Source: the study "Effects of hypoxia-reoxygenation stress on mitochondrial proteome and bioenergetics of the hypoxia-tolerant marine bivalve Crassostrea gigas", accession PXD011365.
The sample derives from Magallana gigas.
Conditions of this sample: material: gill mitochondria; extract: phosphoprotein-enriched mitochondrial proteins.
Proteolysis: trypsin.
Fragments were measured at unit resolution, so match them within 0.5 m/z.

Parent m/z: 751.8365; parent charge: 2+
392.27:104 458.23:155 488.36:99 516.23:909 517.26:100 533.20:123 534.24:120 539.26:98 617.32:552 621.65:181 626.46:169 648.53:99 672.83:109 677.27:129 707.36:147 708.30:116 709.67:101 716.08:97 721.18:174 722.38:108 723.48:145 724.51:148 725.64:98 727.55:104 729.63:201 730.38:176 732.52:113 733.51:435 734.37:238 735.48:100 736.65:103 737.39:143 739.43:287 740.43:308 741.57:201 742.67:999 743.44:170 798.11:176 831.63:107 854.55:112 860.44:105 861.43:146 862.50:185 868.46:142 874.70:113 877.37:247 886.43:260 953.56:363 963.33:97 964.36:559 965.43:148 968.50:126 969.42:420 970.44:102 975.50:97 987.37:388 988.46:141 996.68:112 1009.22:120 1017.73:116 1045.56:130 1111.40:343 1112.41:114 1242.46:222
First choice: FLMFSEMTPEDR - 99%
Elemental formula: C66H99N15O21S2; Mass error: +0.2 ppm; Matched intensity: 47%; Backbone bonds with an ion: 6 of 11
Peak annotations: 742.67 = p-H2O^2+; 516.23 = y4; 964.36 = y8; 617.32 = y5; 969.42 = b8-H2O; 987.37 = b8; 1111.40 = y9; 886.43 = b7; 877.37 = y7; 1242.46 = y10; 965.43 = y8 iso1; 737.39 = b6-H2O; 868.46 = b7-H2O; 988.46 = b8 iso1; 1112.41 = y9 iso1; 392.27 = b3; 970.44 = b8-H2O iso1; 517.26 = y4 iso1; 539.26 = b4